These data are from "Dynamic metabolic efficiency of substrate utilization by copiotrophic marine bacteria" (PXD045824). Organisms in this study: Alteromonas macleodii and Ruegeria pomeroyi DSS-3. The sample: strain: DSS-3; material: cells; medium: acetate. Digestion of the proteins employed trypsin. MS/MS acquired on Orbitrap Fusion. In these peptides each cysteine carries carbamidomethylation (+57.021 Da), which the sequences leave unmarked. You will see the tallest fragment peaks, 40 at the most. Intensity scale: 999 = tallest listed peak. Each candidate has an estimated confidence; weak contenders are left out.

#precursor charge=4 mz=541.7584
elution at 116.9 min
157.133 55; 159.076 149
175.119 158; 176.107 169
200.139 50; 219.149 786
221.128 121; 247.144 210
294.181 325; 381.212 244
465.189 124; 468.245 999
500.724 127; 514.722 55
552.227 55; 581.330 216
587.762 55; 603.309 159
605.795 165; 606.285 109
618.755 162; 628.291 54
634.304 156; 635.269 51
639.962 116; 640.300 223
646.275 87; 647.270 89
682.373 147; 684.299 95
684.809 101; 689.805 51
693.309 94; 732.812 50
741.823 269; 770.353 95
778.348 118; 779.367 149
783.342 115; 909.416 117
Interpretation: VFTGSDGVQVPLEDTISSFK + a calcium ion in place of two protons (+37.947 Da) (site open)
Chance of being right: 0.40
Also possible: none
Precursor neutral mass: 2163.004 Da
Peak assignments: int(TG) (159.076) | a2 (219.149) | b2 (247.144) | y2 (294.181) | y3 (381.212) | y4 (468.245) | y5 (581.330) | y10^2 (587.762) | y11-H2O^2 (628.291) | b7-H2O (646.275) | y6 (682.373) | y14^2 (779.367)